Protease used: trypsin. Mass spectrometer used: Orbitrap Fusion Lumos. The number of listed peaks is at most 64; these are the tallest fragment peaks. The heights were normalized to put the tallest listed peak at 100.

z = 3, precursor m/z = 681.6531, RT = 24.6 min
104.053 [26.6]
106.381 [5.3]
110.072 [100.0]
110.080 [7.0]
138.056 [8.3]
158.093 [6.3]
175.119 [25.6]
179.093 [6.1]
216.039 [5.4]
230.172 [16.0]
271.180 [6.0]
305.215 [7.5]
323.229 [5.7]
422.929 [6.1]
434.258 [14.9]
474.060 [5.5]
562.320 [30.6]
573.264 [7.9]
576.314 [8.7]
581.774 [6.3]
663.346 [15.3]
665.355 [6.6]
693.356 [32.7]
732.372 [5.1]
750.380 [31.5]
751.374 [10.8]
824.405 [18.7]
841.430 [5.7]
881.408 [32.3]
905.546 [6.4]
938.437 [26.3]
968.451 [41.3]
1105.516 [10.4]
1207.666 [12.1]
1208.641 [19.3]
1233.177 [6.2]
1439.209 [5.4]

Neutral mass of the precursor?
The expression (m/z − 1.00728) × 3 evaluates to 2041.937 Da.

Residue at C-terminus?
R (arginine).

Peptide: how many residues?
It contains 16 residues.

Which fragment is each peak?
104.053 -> imm. M, 110.072 -> imm. H, 158.093 -> y1-NH3, 175.119 -> y1, 271.180 -> y2-NH3, 305.215 -> intact tag, 434.258 -> b1, 562.320 -> b2, 573.264 -> b7-NH3 2+, 576.314 -> y6, 581.774 -> b7 2+, 663.346 -> y7, 665.355 -> a3, 693.356 -> b3, 732.372 -> y8-H2O, 750.380 -> y8, 824.405 -> b4, 881.408 -> y9, 938.437 -> b5, 968.451 -> y10, 1105.516 -> y11

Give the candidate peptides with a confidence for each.
1. [TMTpro]-EQMMNHSMSSGSGSLR, probability 99%

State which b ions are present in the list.
b1, b2, b3, b4, b5 and b7.

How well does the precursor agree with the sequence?
Calculation gives m/z 681.6507, hence an error of +3.4 ppm.